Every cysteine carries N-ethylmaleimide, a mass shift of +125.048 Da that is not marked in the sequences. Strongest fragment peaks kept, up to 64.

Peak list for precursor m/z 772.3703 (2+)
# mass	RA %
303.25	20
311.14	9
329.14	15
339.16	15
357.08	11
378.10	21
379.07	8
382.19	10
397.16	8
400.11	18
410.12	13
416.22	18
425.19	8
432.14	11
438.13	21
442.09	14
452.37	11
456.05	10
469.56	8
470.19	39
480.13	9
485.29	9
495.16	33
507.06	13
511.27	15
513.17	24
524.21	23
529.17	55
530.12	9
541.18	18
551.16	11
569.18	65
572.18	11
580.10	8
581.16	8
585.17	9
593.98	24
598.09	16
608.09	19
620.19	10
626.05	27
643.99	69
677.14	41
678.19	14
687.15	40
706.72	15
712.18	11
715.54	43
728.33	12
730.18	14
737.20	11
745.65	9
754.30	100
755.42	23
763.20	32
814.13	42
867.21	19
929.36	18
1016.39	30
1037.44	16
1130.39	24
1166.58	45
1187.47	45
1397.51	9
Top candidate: IGSVGNSDHGLESSGK
Match confidence: confident, 99%
Chemical formula: C62H102N20O26
Error: -0.9 ppm
Intensity explained: 46%
Order taken from the database: S13-G15
Peak identities:
- y13^2, 643.99
- b12, 1166.58
- y12, 1187.47
- y15^2, 715.54
- y8, 814.13
- y7, 677.14
- y14^2, 687.15
- precursor-H2O^2, 763.20
- y10, 1016.39
- y11, 1130.39
- y4, 378.10
- b9, 867.21
- y9, 929.36
- b11, 1037.44
- b7-NH3, 598.09
- b6-NH3, 511.27
- a4, 329.14
- b4-H2O, 339.16
- y7 iso1, 678.19
- b8, 730.18
- y5, 507.06
- b8-H2O, 712.18
- b4, 357.08
- y6, 620.19
- b15, 1397.51
- b9-H2O^2, 425.19

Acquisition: enzyme=trypsin. Spectra from Orbitrap Fusion Lumos, fragmentation method CID. Low-resolution MS/MS; allow 0.5 m/z on fragment masses.